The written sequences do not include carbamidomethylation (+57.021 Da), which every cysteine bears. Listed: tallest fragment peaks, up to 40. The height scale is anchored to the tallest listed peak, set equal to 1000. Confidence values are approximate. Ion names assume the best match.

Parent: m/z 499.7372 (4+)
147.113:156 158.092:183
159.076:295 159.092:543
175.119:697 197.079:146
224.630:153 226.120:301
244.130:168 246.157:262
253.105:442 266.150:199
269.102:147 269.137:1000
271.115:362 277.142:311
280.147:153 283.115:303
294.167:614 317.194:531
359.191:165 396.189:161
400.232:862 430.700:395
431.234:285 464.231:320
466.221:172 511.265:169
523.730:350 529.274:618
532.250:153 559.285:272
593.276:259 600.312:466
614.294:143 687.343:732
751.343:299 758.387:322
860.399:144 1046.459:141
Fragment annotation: [(158.092, "y1-NH3"), (159.076, "int. AS"), (159.092, "immonium W"), (175.119, "y1"), (244.130, "int. DK"), (246.157, "y2"), (277.142, "b2-NH3"), (280.147, "b4^2+"), (294.167, "b2"), (317.194, "y3"), (400.232, "y4-CH4SO"), (430.700, "b6^2+"), (464.231, "y4"), (466.221, "b7^2+"), (523.730, "b8^2+"), (529.274, "y5-CH4SO"), (559.285, "b4"), (593.276, "y5"), (600.312, "y6-CH4SO"), (614.294, "b10-H2O^2+"), (687.343, "y7-CH4SO"), (751.343, "y7"), (860.399, "b6"), (1046.459, "b8")]
Best match: HRHQWDADKASAEM[Oxidation]AAR
Confidence: very strong
Mods: oxidation on M14
Theoretical neutral mass: 1994.9129 Da
Mass error: +3.4 ppm
Matched intensity: 67%
Cleavages seen: 11 of 16
Stretches of unproven order: H1-R2, H3-Q4, W5-D6, K9-A10, S11-A12

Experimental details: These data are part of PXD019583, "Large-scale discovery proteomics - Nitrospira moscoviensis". Organism of origin: Nitrospira moscoviensis. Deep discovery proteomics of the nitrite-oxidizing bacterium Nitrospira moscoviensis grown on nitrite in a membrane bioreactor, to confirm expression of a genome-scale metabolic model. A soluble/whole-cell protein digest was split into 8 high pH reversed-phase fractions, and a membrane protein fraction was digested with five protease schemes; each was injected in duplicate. Sample conditions: strain: M-1; genome: NZ_CP011801.1; material: cells; medium: NOB mineral salts medium with nitrite; setting: membrane bioreactor, steady state; extract: membrane protein fraction (DDM solubilised). For digestion, trypsin was used. MS used: Q Exactive.